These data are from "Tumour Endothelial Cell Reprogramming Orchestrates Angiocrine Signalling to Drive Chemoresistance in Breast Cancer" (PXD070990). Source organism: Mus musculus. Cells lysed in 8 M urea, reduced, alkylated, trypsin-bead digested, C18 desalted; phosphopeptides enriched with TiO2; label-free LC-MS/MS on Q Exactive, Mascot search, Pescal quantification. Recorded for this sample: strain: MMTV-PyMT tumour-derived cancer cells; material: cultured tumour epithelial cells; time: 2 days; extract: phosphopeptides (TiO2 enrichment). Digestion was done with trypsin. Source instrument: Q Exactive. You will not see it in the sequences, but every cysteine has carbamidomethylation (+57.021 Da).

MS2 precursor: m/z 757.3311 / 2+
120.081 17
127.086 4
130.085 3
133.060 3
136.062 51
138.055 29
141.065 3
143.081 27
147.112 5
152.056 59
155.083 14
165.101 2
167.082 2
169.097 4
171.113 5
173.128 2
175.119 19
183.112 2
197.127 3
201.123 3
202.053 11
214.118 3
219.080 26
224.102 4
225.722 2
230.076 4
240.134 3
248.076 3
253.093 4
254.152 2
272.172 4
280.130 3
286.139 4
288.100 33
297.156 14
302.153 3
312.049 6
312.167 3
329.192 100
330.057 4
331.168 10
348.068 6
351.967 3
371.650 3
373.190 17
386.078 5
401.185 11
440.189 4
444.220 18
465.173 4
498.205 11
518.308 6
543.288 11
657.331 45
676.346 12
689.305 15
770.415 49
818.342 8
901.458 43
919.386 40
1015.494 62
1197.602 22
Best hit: AM[Oxidation]S[Phospho]LNMLNVDGPR
Assignment confidence: 99%
Other possibilities: none found
Theoretical neutral mass: 1512.6466 Da; Mass error: +0.7 ppm; Explained intensity: 52%; Bonds covered: 11 of 12; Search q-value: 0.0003; Organism: Mus musculus
Ion assignments:
120.081 17 ?
127.086 4 ?
130.085 3 ?
133.060 3 ?
136.062 51 ?
138.055 29 ?
141.065 3 ?
143.081 27 ?
147.112 5 ?
152.056 59 ?
155.083 14 b2-CH4SO
165.101 2 ?
167.082 2 ?
169.097 4 ?
171.113 5 ?
173.128 2 ?
175.119 19 y1
183.112 2 ?
197.127 3 ?
201.123 3 ?
202.053 11 ?
214.118 3 NV internal
219.080 26 b2
224.102 4 ?
225.722 2 ?
230.076 4 ?
240.134 3 ?
248.076 3 ?
253.093 4 ?
254.152 2 ?
272.172 4 y2
280.130 3 ?
286.139 4 ?
288.100 33 b3-H3PO4
297.156 14 ?
302.153 3 ?
312.049 6 ?
312.167 3 y3-NH3
329.192 100 y3
330.057 4 ?
331.168 10 ?
348.068 6 ?
351.967 3 ?
371.650 3 ?
373.190 17 ?
386.078 5 b3
401.185 11 b4-H3PO4
440.189 4 ?
444.220 18 y4
465.173 4 ?
498.205 11 ?
518.308 6 ?
543.288 11 y5
657.331 45 y6
676.346 12 ?
689.305 15 ?
770.415 49 y7
818.342 8 ?
901.458 43 y8
919.386 40 ?
1015.494 62 y9
1197.602 22 y11-H3PO4